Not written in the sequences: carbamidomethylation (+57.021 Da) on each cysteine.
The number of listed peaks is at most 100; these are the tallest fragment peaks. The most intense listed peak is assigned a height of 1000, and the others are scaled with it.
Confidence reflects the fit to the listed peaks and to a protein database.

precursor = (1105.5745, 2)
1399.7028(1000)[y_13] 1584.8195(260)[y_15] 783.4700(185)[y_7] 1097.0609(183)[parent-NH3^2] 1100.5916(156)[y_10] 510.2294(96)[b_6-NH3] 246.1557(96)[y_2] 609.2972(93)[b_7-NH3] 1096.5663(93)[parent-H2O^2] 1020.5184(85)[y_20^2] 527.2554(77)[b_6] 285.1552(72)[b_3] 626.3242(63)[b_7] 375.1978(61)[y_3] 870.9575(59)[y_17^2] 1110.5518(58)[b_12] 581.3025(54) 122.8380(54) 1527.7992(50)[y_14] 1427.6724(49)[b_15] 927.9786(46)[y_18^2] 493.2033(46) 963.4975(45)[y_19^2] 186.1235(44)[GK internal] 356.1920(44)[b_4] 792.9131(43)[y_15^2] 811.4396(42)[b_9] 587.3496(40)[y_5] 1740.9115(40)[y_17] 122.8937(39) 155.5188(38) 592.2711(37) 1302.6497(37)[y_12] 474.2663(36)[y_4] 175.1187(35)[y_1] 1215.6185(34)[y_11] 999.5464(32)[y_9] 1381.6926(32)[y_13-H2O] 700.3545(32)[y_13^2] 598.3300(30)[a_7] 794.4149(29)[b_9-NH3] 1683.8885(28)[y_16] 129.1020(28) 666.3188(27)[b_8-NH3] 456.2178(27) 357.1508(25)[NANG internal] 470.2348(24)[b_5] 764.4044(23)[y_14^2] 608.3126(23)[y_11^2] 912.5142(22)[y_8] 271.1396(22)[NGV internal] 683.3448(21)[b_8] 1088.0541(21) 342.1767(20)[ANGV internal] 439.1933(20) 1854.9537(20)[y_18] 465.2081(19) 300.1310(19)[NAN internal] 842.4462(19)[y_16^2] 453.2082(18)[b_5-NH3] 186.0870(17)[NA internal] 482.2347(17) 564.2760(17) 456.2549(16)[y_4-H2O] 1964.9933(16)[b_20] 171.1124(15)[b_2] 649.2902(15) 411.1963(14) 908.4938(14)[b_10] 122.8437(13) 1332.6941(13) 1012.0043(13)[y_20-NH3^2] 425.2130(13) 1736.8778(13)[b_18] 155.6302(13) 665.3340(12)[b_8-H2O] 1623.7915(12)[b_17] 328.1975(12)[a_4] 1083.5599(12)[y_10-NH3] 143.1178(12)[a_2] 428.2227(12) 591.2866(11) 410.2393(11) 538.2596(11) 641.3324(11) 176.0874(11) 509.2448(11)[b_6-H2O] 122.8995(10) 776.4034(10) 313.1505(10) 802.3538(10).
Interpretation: AVNANGVGKPSDTSEPVLVEAR (secure, 99%)
Modified residues: none | Elemental formula: C93H156N28O34 | Theoretical neutral mass: 2209.1339 Da | Share of listed intensity explained: 86% | Bond coverage: 19 of 21 | Order not shown by the fragments: A1-V2, P16-V17

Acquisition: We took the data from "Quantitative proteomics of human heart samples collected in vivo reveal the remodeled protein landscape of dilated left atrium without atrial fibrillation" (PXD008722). Material from Homo sapiens was analysed. Conditions of this sample: material: right atrium biopsy; clinical group: mitral valve regurgitation; fraction: 11. Proteolytic enzyme: trypsin. MS/MS on Q Exactive, fragmentation by HCD.